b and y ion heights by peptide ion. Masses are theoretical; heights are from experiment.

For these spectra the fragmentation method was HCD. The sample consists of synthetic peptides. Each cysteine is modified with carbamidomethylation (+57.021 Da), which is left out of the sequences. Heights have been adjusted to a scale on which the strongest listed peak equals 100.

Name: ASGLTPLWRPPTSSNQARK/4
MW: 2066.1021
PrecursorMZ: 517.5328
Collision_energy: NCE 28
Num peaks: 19
147.113 3 y1
159.076 18 b2
216.098 2 b3
329.182 5 b4
374.251 1 y3
430.230 3 b5
476.588 1 y12³⁺
494.762 3 y9²⁺
514.283 4 y13³⁺
543.289 4 y10²⁺
546.634 100 y14³⁺
580.316 58 y15³⁺
621.339 4 y11²⁺
637.018 5 y17³⁺
666.029 3 y18³⁺
714.379 17 y12²⁺
770.921 10 y13²⁺
819.447 59 y14²⁺
869.971 7 y15²⁺

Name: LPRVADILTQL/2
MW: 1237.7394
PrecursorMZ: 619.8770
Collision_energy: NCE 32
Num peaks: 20
132.102 6 y1
211.144 1 b2
260.160 20 y2
326.692 6 b6²⁺
361.208 13 y3
367.245 3 b3
383.235 9 b7²⁺
439.777 4 b8²⁺
466.314 1 b4
474.292 1 y4
490.300 10 b9²⁺
537.351 3 b5
554.330 3 b10²⁺
652.378 74 b6
765.462 100 b7
878.546 98 b8
979.594 39 b9
1028.610 1 y9
1107.652 8 b10
1125.663 2 y10

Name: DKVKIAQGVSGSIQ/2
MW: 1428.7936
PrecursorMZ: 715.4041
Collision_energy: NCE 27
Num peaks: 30
147.076 100 y1
244.129 15 b2
260.160 48 y2
343.198 17 b3
347.193 5 y3
404.214 9 y4
470.285 5 b9²⁺
471.293 13 b4
491.246 34 y5
513.801 3 b10²⁺
542.311 5 b11²⁺
584.377 25 b5
585.828 32 b12²⁺
590.314 4 y6
642.370 37 b13²⁺
647.336 13 y7
655.414 19 b6
657.891 8 y13²⁺
775.394 11 y8
783.472 29 b7
840.494 8 b8
846.432 14 y9
939.562 48 b9
959.516 5 y10
1026.594 15 b10
1083.616 9 b11
1087.611 10 y11
1170.648 28 b12
1186.679 5 y12
1283.732 24 b13

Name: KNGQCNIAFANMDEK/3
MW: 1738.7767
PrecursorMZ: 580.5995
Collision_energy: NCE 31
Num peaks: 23
147.113 7 y1
214.616 2 b4²⁺
243.145 3 b2
276.155 17 y2
294.632 3 b5²⁺
300.167 1 b3
351.653 16 b6²⁺
391.182 17 y3
408.195 20 b7²⁺
427.689 6 y7²⁺
428.225 11 b4
443.714 2 b8²⁺
522.223 13 y4
588.256 13 b5
636.266 35 y5
702.299 74 b6
707.303 60 y6
815.383 24 b7
854.371 100 y7
886.420 18 b8
925.408 79 y8
1033.488 1 b9
1038.492 3 y9

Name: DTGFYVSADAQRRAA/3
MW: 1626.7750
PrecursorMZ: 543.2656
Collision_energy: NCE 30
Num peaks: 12
161.092 2 y2
217.082 12 b2
274.103 5 b3
336.699 14 y6²⁺
421.172 3 b4
429.731 2 y8²⁺
473.247 21 y9²⁺
522.781 39 y10²⁺
604.313 82 y11²⁺
672.390 2 y6
677.847 25 y12²⁺
706.357 100 y13²⁺

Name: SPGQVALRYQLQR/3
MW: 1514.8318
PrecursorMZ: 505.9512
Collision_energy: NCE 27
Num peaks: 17
175.119 3 y1
185.092 11 b2
242.114 3 b3
303.178 1 y2
370.172 5 b4
405.235 1 b8²⁺
416.262 1 y3
432.246 2 y6²⁺
469.241 2 b5
488.788 6 y7²⁺
524.307 30 y8²⁺
544.320 1 y4
573.841 43 y9²⁺
637.870 22 y10²⁺
666.381 100 y11²⁺
707.383 2 y5
714.907 11 y12²⁺

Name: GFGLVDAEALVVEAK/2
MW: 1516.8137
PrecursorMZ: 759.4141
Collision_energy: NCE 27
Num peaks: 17
147.113 8 y1
205.097 9 b2
218.150 6 y2
262.119 52 b3
375.203 35 b4
474.271 17 b5
545.329 14 y5
572.316 5 y11²⁺
658.413 9 y6
729.451 15 y7
858.493 21 y8
929.530 23 y9
1044.557 100 y10
1072.567 3 b11
1143.626 66 y11
1256.710 3 y12
1313.731 10 y13

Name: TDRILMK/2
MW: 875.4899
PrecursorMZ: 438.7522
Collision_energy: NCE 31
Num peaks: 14
147.113 72 y1
217.082 3 b2
243.637 3 b4²⁺
278.153 30 y2
300.179 5 b5²⁺
330.715 11 y5²⁺
373.183 26 b3
388.228 3 y6²⁺
391.237 4 y3
486.267 30 b4
599.351 100 b5
660.423 3 y5
730.392 67 b6
775.449 7 y6

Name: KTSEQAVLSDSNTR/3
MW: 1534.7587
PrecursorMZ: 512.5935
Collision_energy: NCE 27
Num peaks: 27
175.119 1 y1
239.124 1 y4²⁺
276.167 2 y2
287.645 8 b5²⁺
296.638 1 y5²⁺
323.164 17 b6²⁺
340.154 6 y6²⁺
372.698 11 b7²⁺
390.210 4 y3
396.696 12 y7²⁺
429.240 2 b8²⁺
446.225 3 b4
446.230 3 y8²⁺
472.756 3 b9²⁺
477.242 26 y4
574.283 14 b5
592.269 33 y5
610.299 1 y11²⁺
645.320 74 b6
679.301 100 y6
744.389 68 b7
792.385 67 y7
857.473 12 b8
891.453 5 y8
944.505 1 b9
962.490 1 y9
1059.532 1 b10

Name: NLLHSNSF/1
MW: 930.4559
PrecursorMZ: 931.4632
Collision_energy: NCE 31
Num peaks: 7
228.134 33 b2
341.218 25 b3
478.277 62 b4
565.309 34 b5
591.252 100 y5
704.336 27 y6
766.384 25 b7

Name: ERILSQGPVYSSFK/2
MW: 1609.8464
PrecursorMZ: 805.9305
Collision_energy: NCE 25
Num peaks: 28
147.113 54 y1
286.151 18 b2
294.181 50 y2
381.213 37 y3
399.235 8 b3
468.245 62 y4
490.780 14 b9²⁺
512.319 31 b4
572.311 20 b10²⁺
599.351 18 b5
606.817 13 y11²⁺
615.828 12 b11²⁺
631.309 52 y5
659.344 8 b12²⁺
727.410 42 b6
732.878 8 b13²⁺
741.409 100 y13²⁺
784.431 37 b7
827.430 14 y7
884.451 28 y8
980.552 69 b9
1099.542 24 y10
1143.616 50 b10
1212.626 12 y11
1230.648 25 b11
1317.680 42 b12
1325.710 11 y12
1464.748 47 b13